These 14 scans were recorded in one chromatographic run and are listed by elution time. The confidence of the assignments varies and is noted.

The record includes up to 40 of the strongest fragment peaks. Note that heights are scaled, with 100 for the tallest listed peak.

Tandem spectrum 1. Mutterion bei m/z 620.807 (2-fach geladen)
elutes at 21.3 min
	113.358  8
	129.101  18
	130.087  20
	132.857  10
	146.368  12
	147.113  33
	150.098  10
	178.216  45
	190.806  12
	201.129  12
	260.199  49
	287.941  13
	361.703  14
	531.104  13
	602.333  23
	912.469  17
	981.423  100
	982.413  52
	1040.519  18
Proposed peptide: EAQSIVSEDIK + a sodium ion in place of a proton (+21.982 Da) (site open)
Est. probability: 40%
Peaks accounted for:
147.113,y1
260.199,y2
912.469,y8
1040.519,y9
981.423,b9
129.101,y1-H2O
130.087,y1-NH3

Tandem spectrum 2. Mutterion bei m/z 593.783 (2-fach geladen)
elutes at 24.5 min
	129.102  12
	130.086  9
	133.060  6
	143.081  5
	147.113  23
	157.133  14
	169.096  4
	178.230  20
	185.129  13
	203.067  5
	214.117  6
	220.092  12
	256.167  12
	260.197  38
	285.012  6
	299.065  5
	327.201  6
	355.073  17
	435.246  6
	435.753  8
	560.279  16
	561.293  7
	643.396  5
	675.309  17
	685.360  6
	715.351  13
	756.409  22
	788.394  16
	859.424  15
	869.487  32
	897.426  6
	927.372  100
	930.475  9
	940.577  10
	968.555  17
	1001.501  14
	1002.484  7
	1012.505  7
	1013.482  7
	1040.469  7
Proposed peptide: SSDGSGSVLDIK + a sodium ion in place of a proton (+21.982 Da) (site open)
Est. probability: 30%
Peaks accounted for:
147.113,y1
260.197,y2
1012.505,y10
927.372,b10
1040.469,b11
129.102,y1-H2O
130.086,y1-NH3

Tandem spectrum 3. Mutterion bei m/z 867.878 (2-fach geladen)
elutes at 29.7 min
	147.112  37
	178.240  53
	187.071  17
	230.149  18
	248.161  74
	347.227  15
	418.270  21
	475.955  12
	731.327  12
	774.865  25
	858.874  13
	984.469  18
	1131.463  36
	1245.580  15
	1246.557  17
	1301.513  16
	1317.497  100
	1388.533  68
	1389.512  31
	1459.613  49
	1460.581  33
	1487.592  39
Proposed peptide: ADSSENFENSVDAVTK plus a sodium ion in place of a proton (+21.982 Da), site not determined
Est. probability: 90%
Peaks accounted for:
147.112,y1
248.161,y2
347.227,y3
418.270,y4
984.469,y9
1245.580,y11
731.327,y13++
187.071,b2
1317.497,b12
1388.533,b13
1487.592,b14
230.149,y2-H2O
858.874,prec-H2O++

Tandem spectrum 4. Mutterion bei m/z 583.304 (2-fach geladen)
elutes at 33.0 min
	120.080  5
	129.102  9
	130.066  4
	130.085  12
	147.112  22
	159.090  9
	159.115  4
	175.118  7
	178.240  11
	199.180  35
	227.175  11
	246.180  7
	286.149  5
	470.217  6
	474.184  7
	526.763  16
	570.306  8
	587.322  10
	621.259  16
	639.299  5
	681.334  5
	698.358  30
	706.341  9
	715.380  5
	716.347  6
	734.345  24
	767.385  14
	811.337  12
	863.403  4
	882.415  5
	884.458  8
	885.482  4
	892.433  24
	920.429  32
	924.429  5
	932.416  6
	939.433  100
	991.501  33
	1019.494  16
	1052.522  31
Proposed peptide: LLGDGNAAWVK with a sodium ion in place of a proton (+21.982 Da) (unlocalised)
Est. probability: 90%
Peaks accounted for:
147.112,y1
246.180,y2
882.415,y8
939.433,y9
470.217,y9++
1052.522,y10
526.763,y10++
227.175,b2
734.345,b8
920.429,b9
1019.494,b10
129.102,y1-H2O
130.085,y1-NH3
716.347,b8-H2O
199.180,a2
892.433,a9
991.501,a10
159.090,Imm-W

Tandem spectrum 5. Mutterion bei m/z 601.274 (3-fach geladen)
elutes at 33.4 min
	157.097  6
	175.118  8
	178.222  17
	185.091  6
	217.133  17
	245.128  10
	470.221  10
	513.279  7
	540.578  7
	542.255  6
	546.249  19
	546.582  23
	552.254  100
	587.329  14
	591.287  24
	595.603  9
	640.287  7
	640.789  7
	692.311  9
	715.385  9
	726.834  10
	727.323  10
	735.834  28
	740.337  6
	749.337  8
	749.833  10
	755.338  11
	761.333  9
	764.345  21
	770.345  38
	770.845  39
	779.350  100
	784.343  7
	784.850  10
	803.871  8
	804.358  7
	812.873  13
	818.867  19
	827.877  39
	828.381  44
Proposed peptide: FPSSSDLESVQGNIQR with a calcium ion in place of two protons (+37.947 Da) (unlocalised)
Est. probability: 90%
Peaks accounted for:
175.118,y1
587.329,y5
715.385,y6
591.287,y10++
692.311,y12++
735.834,y13++
779.350,y14++
827.877,y15++
552.254,y15+++
245.128,b2
513.279,y4-NH3
640.287,y11-NH3++
726.834,y13-H2O++
727.323,y13-NH3++
770.345,y14-H2O++
770.845,y14-NH3++
818.867,y15-H2O++
217.133,a2
595.603,prec-NH3+++
640.789,y11-NH3++ M+1
828.381,y15++ M+1

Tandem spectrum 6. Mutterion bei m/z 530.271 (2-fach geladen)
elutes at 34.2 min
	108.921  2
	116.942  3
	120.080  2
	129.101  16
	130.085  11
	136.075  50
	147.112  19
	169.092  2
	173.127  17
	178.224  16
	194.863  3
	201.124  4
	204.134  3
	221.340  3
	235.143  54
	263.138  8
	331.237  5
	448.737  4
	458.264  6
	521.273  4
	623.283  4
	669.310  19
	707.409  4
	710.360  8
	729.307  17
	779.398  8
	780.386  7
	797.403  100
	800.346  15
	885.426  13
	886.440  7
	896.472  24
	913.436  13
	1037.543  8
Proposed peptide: YVSLEDAIK, carrying a sodium ion in place of a proton (+21.982 Da) at an undetermined site
Est. probability: 90%
Peaks accounted for:
147.112,y1
331.237,y3
710.360,y6
797.403,y7
896.472,y8
448.737,y8++
263.138,b2
729.307,b6
800.346,b7
913.436,b8
129.101,y1-H2O
130.085,y1-NH3
779.398,y7-H2O
780.386,y7-NH3
235.143,a2
521.273,prec-H2O++
173.127,internal SL-CO
201.124,internal SL
136.075,Imm-Y

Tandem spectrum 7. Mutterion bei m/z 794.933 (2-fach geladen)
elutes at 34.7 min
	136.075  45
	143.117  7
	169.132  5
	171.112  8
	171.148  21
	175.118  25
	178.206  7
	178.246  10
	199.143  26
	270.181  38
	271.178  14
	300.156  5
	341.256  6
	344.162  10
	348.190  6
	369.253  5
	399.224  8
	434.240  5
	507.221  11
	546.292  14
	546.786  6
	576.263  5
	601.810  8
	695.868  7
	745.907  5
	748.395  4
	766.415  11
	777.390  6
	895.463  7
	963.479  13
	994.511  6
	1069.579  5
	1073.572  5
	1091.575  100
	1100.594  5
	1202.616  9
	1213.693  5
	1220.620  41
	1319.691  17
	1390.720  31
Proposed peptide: VVADLGAATGGGVRAPR with a sodium ion in place of a proton (+21.982 Da); the site is not settled
Est. probability: 30%
Peaks accounted for:
175.118,y1
1069.579,y12
1319.691,y14
1390.720,y15
695.868,y15++
199.143,b2
270.181,b3
171.148,a2

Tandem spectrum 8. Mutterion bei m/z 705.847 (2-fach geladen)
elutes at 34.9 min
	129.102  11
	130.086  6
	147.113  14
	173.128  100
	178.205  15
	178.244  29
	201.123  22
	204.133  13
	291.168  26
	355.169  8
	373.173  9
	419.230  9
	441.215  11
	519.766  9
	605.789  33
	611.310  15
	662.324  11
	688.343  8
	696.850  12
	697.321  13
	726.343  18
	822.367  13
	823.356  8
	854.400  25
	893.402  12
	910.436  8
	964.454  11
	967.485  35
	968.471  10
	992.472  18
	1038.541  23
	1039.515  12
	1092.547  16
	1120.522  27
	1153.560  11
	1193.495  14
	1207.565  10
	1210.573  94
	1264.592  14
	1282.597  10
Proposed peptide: SIGDALQDAVQSGK with a sodium ion in place of a proton (+21.982 Da); the site is not settled
Est. probability: 90%
Peaks accounted for:
147.113,y1
204.133,y2
291.168,y3
419.230,y4
726.343,y7
854.400,y8
967.485,y9
519.766,y10++
1153.560,y11
1210.573,y12
605.789,y12++
662.324,y13++
201.123,b2
373.173,b4
822.367,b8
893.402,b9
992.472,b10
1120.522,b11
1207.565,b12
1264.592,b13
129.102,y1-H2O
130.086,y1-NH3
173.128,a2
696.850,prec-H2O++

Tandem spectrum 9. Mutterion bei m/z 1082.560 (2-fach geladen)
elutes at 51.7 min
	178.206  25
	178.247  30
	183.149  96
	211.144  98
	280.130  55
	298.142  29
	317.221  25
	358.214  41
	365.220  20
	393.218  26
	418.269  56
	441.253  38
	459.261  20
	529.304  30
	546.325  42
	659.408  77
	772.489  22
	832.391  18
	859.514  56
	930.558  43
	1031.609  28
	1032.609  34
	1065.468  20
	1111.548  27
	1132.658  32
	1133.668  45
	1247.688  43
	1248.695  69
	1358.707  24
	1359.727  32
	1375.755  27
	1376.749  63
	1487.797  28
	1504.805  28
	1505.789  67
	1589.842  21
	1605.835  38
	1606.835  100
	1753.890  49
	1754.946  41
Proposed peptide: EAPLFTEQ(deam)DTTASILQTGIK
Est. probability: 75%
Peaks accounted for:
317.221,y3
418.269,y4
546.325,y5
659.408,y6
772.489,y7
859.514,y8
930.558,y9
1031.609,y10
1132.658,y11
1247.688,y12
1376.749,y13
1505.789,y14
1606.835,y15
1753.890,y16
298.142,b3
529.304,y5-NH3
1358.707,y13-H2O
1359.727,y13-NH3
280.130,b3-H2O
393.218,b4-H2O
183.149,internal PL-CO
211.144,internal PL
358.214,internal PLF
459.261,internal PLFT
1032.609,y10 M+1

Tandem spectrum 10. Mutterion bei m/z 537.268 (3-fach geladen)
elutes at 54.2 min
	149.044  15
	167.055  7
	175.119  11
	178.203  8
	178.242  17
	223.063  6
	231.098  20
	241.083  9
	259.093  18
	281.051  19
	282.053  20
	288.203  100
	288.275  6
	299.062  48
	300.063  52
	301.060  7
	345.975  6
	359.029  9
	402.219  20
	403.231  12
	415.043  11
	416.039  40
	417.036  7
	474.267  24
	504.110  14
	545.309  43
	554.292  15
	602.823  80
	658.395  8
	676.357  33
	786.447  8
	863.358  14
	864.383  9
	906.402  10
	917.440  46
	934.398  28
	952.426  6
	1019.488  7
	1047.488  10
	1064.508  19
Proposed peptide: EEFPAEVGALAADLR and a sodium ion in place of a proton (+21.982 Da), position not fixed by the fragments
Est. probability: 90%
Peaks accounted for:
175.119,y1
288.203,y2
403.231,y3
474.267,y4
545.309,y5
658.395,y6
786.447,y8
554.292,y11++
602.823,y12++
402.219,y12+++
676.357,y13++
259.093,b2
241.083,b2-H2O
863.358,b8-H2O
934.398,b9-H2O
1047.488,b10-H2O
231.098,a2

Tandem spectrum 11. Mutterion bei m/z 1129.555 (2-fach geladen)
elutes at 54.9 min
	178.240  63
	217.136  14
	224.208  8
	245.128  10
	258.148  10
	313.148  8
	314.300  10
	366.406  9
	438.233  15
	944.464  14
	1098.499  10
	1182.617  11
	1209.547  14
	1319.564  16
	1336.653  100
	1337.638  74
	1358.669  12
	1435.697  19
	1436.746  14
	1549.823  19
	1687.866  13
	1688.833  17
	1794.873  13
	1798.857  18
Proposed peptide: FPSQSYLVPYSELSSIYQK, carrying a sodium ion in place of a proton (+21.982 Da) at an undetermined site
Est. probability: 40%
Peaks accounted for:
438.233,y3
1336.653,y11
1435.697,y12
1798.857,y15
245.128,b2
258.148,y2-NH3
217.136,a2
313.148,internal PSQ

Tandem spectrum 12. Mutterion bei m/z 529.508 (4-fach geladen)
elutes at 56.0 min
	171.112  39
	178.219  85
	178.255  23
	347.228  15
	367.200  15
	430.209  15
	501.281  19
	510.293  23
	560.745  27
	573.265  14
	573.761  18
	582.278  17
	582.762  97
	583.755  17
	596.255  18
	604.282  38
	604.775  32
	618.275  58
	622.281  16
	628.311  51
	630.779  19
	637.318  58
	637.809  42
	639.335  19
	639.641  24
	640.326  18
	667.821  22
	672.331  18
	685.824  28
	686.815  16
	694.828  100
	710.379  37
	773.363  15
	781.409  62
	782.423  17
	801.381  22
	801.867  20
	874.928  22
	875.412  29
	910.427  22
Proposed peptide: TPPAFGGIDGVNAVAAEYLSK, carrying a calcium ion in place of two protons (+37.947 Da) at an undetermined site
Est. probability: 40%
Peaks accounted for:
347.228,y3
510.293,y4
639.335,y5
710.379,y6
781.409,y7
801.381,y16++
874.928,y17++
910.427,y18++
367.200,b4
628.311,b7
171.112,a2
430.209,internal PAFGG

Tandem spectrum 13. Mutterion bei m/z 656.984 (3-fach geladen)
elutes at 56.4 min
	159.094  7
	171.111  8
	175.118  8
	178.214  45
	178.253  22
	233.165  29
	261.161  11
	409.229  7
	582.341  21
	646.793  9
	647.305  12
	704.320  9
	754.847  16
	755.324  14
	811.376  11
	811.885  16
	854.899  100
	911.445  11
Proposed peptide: FLSLTDGGAASETDFFIR with a sodium ion in place of a proton (+21.982 Da); the site is not settled
Est. probability: 40%
Peaks accounted for:
175.118,y1
582.341,y4
646.793,y12++
704.320,y13++
754.847,y14++
811.376,y15++
854.899,y16++
911.445,y17++
261.161,b2
233.165,a2
811.885,y15++ M+1

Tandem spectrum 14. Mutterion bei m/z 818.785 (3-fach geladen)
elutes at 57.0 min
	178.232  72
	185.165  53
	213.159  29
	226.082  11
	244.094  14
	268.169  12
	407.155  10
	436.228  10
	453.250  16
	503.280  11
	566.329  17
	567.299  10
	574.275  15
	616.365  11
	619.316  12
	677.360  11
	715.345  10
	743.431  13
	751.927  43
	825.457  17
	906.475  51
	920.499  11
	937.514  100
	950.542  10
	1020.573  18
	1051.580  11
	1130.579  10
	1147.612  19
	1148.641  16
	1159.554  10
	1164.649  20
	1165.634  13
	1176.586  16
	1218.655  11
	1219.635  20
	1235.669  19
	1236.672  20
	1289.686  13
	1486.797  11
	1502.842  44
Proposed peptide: LVENYLAFPGLANIPSHLELNK selected as M+2
Est. probability: 90%
Cleavages seen: 9 of 21
Peaks accounted for:
503.280,y4
616.365,y5
937.514,y8
1164.649,y10
1235.669,y11
1502.842,y14
751.927,y14++
825.457,y15++
213.159,b2
619.316,b5
920.499,y8-NH3
1147.612,y10-NH3
1218.655,y11-NH3
185.165,a2
226.082,internal EN-H2O
244.094,internal EN
268.169,internal PGL
407.155,internal ENY
453.250,internal PGLAN
566.329,internal PGLANI
677.360,internal PSHLEL
1236.672,y11 M+1

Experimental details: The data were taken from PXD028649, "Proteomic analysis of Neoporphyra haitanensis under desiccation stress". The sample originates from Pyropia haitanensis. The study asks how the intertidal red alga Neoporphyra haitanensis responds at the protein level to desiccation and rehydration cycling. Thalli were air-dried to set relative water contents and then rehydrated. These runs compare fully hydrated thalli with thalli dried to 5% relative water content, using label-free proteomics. Freeze-dried thalli lysed in SDT buffer, acetone-precipitated, trypsin-digested, desalted; peptides fractionated and analysed by nano-LC (Easy-nLC 1200, PepMap C18) MS/MS on an Orbitrap Fusion Lumos; label-free quantification. Cleavage enzyme: trypsin. Spectra were recorded on Orbitrap Fusion Lumos using HCD fragmentation.